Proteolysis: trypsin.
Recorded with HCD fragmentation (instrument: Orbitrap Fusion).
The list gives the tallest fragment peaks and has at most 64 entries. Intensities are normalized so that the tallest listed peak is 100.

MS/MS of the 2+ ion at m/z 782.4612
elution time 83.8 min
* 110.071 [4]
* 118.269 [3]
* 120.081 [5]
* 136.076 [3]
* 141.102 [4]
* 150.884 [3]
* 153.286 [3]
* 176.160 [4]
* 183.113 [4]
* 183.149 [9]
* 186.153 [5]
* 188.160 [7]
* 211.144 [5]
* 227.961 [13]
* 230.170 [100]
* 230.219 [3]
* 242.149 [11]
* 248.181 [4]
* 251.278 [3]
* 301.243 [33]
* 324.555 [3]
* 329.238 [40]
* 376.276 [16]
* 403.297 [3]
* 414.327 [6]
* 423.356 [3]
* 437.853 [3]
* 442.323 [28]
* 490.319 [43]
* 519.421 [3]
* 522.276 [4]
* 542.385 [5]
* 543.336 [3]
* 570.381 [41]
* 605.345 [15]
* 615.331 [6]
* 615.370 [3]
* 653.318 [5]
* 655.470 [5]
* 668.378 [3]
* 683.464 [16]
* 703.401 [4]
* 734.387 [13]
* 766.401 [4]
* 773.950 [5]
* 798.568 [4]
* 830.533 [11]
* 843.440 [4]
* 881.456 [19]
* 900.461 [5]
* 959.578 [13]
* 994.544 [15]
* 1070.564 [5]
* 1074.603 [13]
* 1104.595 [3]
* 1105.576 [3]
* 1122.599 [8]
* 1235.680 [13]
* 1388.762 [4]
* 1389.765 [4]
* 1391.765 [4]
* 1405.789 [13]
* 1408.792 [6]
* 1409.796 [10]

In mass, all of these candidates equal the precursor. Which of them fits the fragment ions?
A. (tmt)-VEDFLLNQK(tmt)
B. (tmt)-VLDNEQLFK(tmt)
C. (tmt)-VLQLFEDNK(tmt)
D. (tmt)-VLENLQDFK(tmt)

Answer: C
The matched b and y ions number 3 for A, 5 for B, 15 for C and 5 for D.

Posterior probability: 99%
Marked peaks: 376.276 y1+ +K(tmt), 490.319 y2+ +N, 605.345 y3+ +D, 734.387 y4+ +E, 881.456 y5+ +F, 994.544 y6+ +L, 1122.599 y7+ +Q, 1235.680 y8+ +L, 329.238 b1+ +(tmt)-V, 442.323 b2+ +L, 570.381 b3+ +Q, 683.464 b4+ +L, 830.533 b5+ +F, 959.578 b6+ +E, 1074.603 b7+ +D, 1104.595 y7-H2O+, 1105.576 y7-NH3+, 301.243 a1+, 414.327 a2+, 542.385 a3+, 655.470 a4+, 773.950 parent-NH3++, 242.149 int. LQ, 120.081 immonium F, 230.170 intact tag